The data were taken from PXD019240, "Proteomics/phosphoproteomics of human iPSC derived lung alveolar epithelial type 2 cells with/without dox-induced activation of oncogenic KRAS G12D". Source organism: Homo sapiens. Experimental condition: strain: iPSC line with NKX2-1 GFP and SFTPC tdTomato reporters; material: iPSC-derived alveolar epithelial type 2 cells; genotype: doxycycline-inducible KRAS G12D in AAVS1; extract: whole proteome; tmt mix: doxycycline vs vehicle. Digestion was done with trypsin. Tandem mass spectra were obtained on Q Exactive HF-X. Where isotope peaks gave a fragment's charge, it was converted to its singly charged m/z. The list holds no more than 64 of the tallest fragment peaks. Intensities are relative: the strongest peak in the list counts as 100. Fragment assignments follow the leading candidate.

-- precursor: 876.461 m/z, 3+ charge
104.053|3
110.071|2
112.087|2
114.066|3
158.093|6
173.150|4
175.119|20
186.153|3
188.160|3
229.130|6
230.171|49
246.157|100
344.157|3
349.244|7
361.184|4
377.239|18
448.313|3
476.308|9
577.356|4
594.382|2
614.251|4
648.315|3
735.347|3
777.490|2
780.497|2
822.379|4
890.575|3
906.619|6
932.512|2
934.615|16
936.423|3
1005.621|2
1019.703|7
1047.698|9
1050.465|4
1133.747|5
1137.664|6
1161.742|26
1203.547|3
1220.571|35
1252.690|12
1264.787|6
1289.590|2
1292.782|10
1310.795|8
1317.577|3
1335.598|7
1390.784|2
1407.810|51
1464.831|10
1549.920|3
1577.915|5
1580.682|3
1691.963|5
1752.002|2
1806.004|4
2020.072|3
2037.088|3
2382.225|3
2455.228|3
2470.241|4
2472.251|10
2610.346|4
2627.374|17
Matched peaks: 175.119 y1 +R, 246.157 y2 +A, 361.184 y3 +D, 648.315 y6 +GMV, 735.347 y7 +S, 822.379 y8 +S, 936.423 y9 +N, 1050.465 y10 +N, 1220.571 y12 +GI, 1335.598 y13 +N[Deamidated], 1580.682 y15 +NM, 377.239 b1 +[TMT6plex]-F, 476.308 b2 +V, 577.356 b3 +T, 934.615 b4 +K[TMT6plex], 1047.698 b5 +I, 1161.742 b6 +N, 1292.782 b7 +M, 1407.810 b8 +N[Deamidated], 1464.831 b9 +G, 1577.915 b10 +I, 1691.963 b11 +N, 1806.004 b12 +N, 2037.088 b15 +SSG, 2382.225 b18 +MVD, 158.093 y1-NH3, 229.130 y2-NH3, 344.157 y3-NH3, 1203.547 y12-NH3, 1317.577 y13-H2O, 1390.784 b8-NH3, 2020.072 b15-NH3, 349.244 a1, 448.313 a2, 906.619 a4, 1019.703 a5, 1133.747 a6, 1264.787 a7, 1549.920 a10, 2627.374 precursor, 104.053 immonium M, 112.087 immonium R-NH3, 230.171 whole tag
Interpretation: [TMT6plex]-FVTK[TMT6plex]INMN[Deamidated]GINNSSGMVDAR - confident, 99%
PTMs: a TMT 6/10/11-plex tag on the N-terminus, a TMT 6/10/11-plex tag on K4 and deamidation on N8
Chemical formula: C106[13C]8H189N29[15N]2O35S2
Calculated monoisotopic mass: 2626.3613 Da
Share of listed intensity explained: 85%
Backbone bonds with an ion: 18 of 19
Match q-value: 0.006
Species: Homo sapiens
Observed mass: 2626.361 Da
Residues the ladder does not order: M16-V17